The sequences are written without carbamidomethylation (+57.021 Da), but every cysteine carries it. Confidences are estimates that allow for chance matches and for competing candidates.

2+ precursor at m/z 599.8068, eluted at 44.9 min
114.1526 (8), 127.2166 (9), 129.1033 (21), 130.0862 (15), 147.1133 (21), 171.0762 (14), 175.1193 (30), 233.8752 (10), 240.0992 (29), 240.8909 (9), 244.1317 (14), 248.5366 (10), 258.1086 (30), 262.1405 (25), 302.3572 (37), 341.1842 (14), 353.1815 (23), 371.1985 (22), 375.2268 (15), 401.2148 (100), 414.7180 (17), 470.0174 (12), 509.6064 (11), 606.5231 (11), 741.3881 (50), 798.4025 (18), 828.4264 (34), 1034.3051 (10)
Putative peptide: [Formyl]-AASLSPKDPER
Confidence: very likely, 85%
Next best: none close
Elemental formula: C50H83N15O19
Calculated monoisotopic mass: 1197.5990 Da
Precursor error: +0.1 ppm
Backbone bonds with an ion: 6 of 10
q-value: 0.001
Protein's organism: Saccharomyces cerevisiae
Residues the ladder does not order: A1-A2, P6-D8, P9-E10
Peak labels: 175.1193 y1; 401.2148 y3; 741.3881 y6; 828.4264 y7; 414.7180 y7++; 171.0762 b2; 258.1086 b3; 371.1985 b4; 798.4025 b8; 240.0992 b3-H2O; 353.1815 b4-H2O; 244.1317 int(KD); 341.1842 int(PKD)

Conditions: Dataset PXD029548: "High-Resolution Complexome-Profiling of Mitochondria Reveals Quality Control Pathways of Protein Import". The sample was sourced from Saccharomyces cerevisiae. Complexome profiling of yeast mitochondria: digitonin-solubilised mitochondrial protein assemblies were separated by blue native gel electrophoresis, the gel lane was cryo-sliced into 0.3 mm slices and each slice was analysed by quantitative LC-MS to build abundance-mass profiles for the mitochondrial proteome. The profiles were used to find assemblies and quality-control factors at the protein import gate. Sample conditions: material: isolated mitochondria; extract: digitonin-solubilised protein complexes, blue native gel slice; fraction: gel slice 113. Proteins were proteolysed with trypsin. MS used: Orbitrap Exploris 480.